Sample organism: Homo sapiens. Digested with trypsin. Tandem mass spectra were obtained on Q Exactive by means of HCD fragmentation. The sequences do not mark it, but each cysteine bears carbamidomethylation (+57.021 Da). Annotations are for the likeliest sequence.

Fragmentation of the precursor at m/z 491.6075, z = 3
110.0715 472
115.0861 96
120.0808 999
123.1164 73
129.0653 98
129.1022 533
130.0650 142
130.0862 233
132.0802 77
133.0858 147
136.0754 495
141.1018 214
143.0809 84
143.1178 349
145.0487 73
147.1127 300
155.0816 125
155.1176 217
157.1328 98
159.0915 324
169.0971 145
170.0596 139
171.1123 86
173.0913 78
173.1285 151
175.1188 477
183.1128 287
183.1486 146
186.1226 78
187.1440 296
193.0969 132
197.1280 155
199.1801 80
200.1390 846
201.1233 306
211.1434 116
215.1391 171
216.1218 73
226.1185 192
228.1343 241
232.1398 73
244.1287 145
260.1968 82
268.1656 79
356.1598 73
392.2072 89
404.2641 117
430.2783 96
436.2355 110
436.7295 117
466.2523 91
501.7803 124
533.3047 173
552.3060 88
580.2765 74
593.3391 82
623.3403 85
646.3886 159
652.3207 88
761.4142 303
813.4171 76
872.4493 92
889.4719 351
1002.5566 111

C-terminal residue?
That is arginine (R).

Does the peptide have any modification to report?
None to report.

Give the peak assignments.
200.1390 a2, 175.1188 y1, 889.4719 y7, 761.4142 y6, 228.1343 b2, 226.1185 internal AAT-H2O, 533.3047 y4, 646.3886 y5, 244.1287 internal AAT, 501.7803 y8 2+, 404.2641 y3, 436.7295 y7-NH3 2+, 1002.5566 y8, 436.2355 y7-H2O 2+, 872.4493 y7-NH3, 552.3060 y9 2+, 623.3403 y11 2+

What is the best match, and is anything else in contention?
NLAATLQDIETKR (prob. 0.99)